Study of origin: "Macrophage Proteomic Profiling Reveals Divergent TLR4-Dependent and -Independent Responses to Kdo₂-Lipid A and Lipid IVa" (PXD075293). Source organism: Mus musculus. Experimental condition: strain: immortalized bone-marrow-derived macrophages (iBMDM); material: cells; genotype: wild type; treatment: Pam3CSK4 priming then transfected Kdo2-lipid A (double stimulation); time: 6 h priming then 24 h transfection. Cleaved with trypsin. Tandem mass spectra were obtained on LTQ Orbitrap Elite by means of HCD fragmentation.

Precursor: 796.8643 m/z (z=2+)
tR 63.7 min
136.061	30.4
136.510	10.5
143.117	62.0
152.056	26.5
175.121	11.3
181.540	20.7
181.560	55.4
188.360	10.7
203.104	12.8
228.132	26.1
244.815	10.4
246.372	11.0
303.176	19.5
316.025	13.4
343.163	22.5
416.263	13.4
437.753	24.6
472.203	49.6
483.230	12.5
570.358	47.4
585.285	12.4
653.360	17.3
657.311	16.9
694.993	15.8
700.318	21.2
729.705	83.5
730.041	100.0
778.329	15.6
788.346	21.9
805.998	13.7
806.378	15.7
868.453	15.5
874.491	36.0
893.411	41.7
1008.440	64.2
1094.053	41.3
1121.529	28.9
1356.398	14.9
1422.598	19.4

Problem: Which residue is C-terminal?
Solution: Arginine, written R.

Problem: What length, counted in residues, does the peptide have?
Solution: 13 residues.

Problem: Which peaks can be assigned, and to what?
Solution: 1008.440 = y8, 143.117 = a1, 472.203 = b4, 893.411 = y7, 1121.529 = y9, 228.132 = b2, 343.163 = b3, 788.346 = parent-NH3²⁺, 700.318 = b6, 303.176 = y2, 1422.598 = y12, 806.378 = y6, 416.263 = y3, 585.285 = b5, 175.121 = y1

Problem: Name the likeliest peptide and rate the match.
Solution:
1. (+57.02)-IGDELDSNM(+15.99)ELQR (probable, 85%)
2. none of these (unlikely, 15%)

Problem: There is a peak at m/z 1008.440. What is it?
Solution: The peak at m/z 1008.440 is the ion y8, which here means the last 8 residues (DSNMELQR), charge 1+.

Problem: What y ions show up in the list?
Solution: y1, y2, y3, y6, y7, y8, y9 and y12.

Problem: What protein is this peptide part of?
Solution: Apoptosis regulator BAX (Bax, Q07813), residues 66 to 78.

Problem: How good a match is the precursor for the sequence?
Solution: The calculated m/z equals 796.8647; accordingly, the error equals -0.5 ppm.